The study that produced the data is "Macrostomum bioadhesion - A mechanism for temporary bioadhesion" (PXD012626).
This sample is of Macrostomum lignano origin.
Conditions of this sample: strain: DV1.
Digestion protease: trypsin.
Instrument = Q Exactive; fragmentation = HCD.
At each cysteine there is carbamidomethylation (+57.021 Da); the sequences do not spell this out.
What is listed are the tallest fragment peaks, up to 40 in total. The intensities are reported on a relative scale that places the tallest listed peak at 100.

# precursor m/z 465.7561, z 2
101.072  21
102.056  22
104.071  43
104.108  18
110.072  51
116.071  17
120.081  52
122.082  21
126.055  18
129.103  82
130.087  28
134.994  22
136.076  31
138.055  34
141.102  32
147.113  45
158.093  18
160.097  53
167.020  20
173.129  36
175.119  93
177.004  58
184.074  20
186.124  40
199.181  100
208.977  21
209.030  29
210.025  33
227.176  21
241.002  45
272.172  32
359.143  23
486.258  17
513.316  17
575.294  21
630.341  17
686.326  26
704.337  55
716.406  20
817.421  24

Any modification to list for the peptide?
No, nothing to report.

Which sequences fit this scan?
IIESFGHK
Confidence: 0.99

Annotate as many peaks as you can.
a2 at 199.181, y1-H2O at 129.103, y6 at 704.337, F immonium at 120.081, H immonium at 110.072, y1 at 147.113, y1-NH3 at 130.087, y6-H2O at 686.326, y7 at 817.421, E immonium at 102.056, b2 at 227.176, y5 at 575.294

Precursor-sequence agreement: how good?
Compared with the calculated m/z (465.7558), the error amounts to +0.6 ppm.

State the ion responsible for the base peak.
m/z 199.181 is labelled a2, which refers to the first 2 residues (II), charge 1+, minus CO.

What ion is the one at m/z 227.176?
It is b2 at m/z 227.176: the first 2 residues (II), charge 1+.

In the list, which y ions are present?
y1, y5, y6 and y7.